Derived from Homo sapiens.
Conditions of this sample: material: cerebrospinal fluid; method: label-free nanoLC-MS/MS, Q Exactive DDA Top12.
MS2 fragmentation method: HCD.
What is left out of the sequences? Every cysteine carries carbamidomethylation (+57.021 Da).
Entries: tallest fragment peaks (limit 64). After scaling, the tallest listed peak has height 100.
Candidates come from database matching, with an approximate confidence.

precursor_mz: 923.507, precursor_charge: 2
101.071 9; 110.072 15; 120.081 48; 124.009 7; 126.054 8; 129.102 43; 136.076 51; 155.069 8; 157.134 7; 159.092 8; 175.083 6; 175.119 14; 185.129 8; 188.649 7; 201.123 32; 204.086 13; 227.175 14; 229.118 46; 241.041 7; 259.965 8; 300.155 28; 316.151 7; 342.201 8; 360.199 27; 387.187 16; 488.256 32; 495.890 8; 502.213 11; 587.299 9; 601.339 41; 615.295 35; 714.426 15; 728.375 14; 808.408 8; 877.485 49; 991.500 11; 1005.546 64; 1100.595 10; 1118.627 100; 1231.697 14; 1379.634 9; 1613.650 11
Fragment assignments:
ion	m/z
y1 +R	175.119
y4 +GGA	360.199
y5 +Q	488.256
y6 +L	601.339
y7 +L	714.426
y8 +Y	877.485
y9 +Q	1005.546
y10 +L	1118.627
y11 +L	1231.697
b2 +DL	229.118
b3 +A	300.155
b4 +S	387.187
b5 +D	502.213
b6 +L	615.295
b7 +L	728.375
a2	201.123
a6	587.299
LA-CO internal	157.134
LA internal	185.129
LL internal	227.175
SDL internal	316.151
DLL internal	342.201
Q immonium	101.071
Y immonium	136.076
Call: DLASDLLLQYLLQGGAR (0.99)
PTMs: none
Molecular formula: C82H136N22O26
Protein match: Neurosecretory protein VGF (VGF, O15240)
Residues: 326-342
Order not fixed by the main ion series: D1-L2, G14-A16